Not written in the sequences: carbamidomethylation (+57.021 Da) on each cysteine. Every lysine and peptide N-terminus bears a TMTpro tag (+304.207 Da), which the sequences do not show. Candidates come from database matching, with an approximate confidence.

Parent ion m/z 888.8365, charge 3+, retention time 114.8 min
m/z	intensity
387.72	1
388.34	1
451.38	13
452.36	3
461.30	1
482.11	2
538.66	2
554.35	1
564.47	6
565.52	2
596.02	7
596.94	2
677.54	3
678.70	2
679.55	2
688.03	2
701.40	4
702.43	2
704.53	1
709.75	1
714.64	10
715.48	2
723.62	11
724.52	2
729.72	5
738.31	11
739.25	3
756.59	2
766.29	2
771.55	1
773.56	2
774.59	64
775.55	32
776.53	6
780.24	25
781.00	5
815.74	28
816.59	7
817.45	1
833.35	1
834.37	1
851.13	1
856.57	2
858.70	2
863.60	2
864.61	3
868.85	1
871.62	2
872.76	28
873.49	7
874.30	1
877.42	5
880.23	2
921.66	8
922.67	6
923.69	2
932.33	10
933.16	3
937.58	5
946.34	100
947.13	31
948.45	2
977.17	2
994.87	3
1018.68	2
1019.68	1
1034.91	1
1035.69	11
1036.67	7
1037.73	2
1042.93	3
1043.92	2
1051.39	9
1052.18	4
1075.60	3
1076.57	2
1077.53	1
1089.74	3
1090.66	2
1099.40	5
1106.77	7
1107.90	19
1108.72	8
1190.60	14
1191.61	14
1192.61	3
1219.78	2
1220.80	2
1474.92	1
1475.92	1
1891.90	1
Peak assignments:
451.38,y1
452.36,y1 iso1
564.47,y2
565.52,y2 iso1
596.02,b7^2+
677.54,y3
688.03,b9^2+
714.64,b10-H2O^2+
723.62,b10^2+
738.31,y11^2+
774.59,y4
775.55,y4 iso1
780.24,b11^2+
815.74,b12^2+
863.60,b13-H2O^2+
872.76,b13^2+
921.66,y5
946.34,b14^2+
1035.69,y6
1036.67,y6 iso1
1051.39,b16^2+
1075.60,b6
1089.74,y7-NH3
1090.66,y7-NH3 iso1
1106.77,y7
1107.90,b17^2+
1190.60,b7
1219.78,y8
1220.80,y8 iso1
1474.92,y11
1475.92,y11 iso1
Candidates, best first:
1. YHVEELDPSALANFPLLK - almost certain, 99%
Modified residues: only the fixed ones
Calculated monoisotopic mass: 2663.4820 Da
Intensity explained: 69%
Backbone bonds with an ion: 11 of 17
Protein: Glutathione S-transferase alpha-3 (Gsta3, P04904)
Organism: Rattus norvegicus
Precursor neutral mass: 2663.488 Da

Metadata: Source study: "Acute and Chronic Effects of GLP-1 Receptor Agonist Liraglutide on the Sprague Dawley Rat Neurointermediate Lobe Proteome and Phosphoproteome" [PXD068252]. Sample from Rattus norvegicus. The sample: material: neurointermediate lobe of pituitary; strain: Sprague Dawley; fraction: 12. Digested with trypsin. Spectra were recorded on Orbitrap Fusion Lumos using CID fragmentation. Expect fragment mass errors of up to 0.5 m/z.